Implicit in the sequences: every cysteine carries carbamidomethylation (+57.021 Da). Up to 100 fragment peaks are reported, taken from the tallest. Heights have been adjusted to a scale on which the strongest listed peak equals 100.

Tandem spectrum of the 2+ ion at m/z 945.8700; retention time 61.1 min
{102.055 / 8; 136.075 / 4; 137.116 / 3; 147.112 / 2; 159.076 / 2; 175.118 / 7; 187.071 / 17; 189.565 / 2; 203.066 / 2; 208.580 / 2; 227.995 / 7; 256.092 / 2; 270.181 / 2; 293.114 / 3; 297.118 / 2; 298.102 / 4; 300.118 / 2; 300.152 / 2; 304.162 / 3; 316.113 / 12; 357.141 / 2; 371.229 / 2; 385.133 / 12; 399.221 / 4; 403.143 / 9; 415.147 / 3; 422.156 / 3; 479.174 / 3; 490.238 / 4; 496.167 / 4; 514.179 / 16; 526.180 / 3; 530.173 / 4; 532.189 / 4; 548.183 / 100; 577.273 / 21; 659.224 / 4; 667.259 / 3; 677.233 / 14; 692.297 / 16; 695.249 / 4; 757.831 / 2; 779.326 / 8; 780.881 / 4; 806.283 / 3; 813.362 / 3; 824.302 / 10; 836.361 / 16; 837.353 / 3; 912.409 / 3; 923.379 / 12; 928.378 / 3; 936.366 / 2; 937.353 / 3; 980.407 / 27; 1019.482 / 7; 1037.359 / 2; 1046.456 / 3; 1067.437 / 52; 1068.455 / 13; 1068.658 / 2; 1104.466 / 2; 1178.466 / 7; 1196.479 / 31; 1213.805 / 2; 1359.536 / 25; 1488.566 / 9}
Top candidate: ESGEEYESGSGSN(+0.98)SWER [near certain, 99%]
Chemical formula: C76H107N21O36
Calculated monoisotopic mass: 1889.7188 Da
Cleavages seen: 13 of 16
Organism: Homo sapiens
Order not fixed by the main ion series: E1-E4
Peaks accounted for:
102.055	a1
136.075	immonium Y
159.076	internal GE-CO
175.118	y1
187.071	internal GE
203.066	internal SN(+0.98)
256.092	b3-H2O
293.114	internal EY
298.102	internal GEE-H2O
304.162	y2
316.113	internal GEE
385.133	b4-H2O
403.143	b4
422.156	internal EEY
479.174	internal GEEY
490.238	y3
514.179	b5-H2O
532.189	b5
577.273	y4
667.259	a6
677.233	b6-H2O
692.297	y5
695.249	b6
779.326	y6
806.283	b7-H2O
824.302	b7
836.361	y7
923.379	y8
937.353	prec-NH3++
980.407	y9
1037.359	b10-H2O
1067.437	y10
1178.466	y11-H2O
1196.479	y11
1359.536	y12
1488.566	y13

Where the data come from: The sample analysed here came from Homo sapiens. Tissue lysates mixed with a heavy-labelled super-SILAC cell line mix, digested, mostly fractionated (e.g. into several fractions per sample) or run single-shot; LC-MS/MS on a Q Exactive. For digestion, trypsin was used. Acquired with HCD fragmentation.